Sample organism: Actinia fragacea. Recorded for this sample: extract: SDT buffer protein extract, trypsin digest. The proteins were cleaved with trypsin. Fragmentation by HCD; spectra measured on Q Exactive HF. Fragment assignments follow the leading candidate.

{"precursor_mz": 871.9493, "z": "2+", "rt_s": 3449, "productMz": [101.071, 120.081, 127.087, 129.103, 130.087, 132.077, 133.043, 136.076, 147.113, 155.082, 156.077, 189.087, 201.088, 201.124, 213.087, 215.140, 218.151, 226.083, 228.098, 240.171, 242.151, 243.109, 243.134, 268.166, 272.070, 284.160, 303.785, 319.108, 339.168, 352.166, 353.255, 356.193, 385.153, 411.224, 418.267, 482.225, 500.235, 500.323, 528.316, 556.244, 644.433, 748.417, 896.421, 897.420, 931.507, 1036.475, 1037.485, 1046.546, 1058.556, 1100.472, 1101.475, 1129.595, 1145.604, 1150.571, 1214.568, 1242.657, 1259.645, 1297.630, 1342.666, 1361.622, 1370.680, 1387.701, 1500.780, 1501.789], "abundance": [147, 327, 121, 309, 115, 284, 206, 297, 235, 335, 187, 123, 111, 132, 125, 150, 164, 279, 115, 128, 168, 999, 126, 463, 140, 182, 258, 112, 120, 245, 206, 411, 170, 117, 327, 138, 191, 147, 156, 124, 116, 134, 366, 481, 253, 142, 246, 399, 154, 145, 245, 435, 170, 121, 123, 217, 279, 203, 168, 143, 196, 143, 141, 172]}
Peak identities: 147.113 y1, 218.151 y2, 418.267 y4, 644.433 y6, 931.507 y9, 1046.546 y10, 1145.604 y11, 1259.645 y12, 1387.701 y13, 1500.780 y14, 243.109 b2, 356.193 b3, 129.103 y1-H2O, 130.087 y1-NH3, 201.124 y2-NH3, 1370.680 y13-NH3, 226.083 b2-NH3, 339.168 b3-NH3, 101.071 imm Q, 1501.789 y14 iso1
Rank 1: NQLQNVDGDDLISLAK
P(correct): 0.99
Modified residues: none
Formula: C73H123N21O28
Mass error: -0.3 ppm
Explained intensity: 37%
Backbone bonds with an ion: 10 of 15
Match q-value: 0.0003
From protein: Stereocilin-like (LOC116288759, A0A6P8HFT7)
Observed mass: 1741.884 Da
Order not shown by the fragments: N1-Q2, G8-D10, S13-L14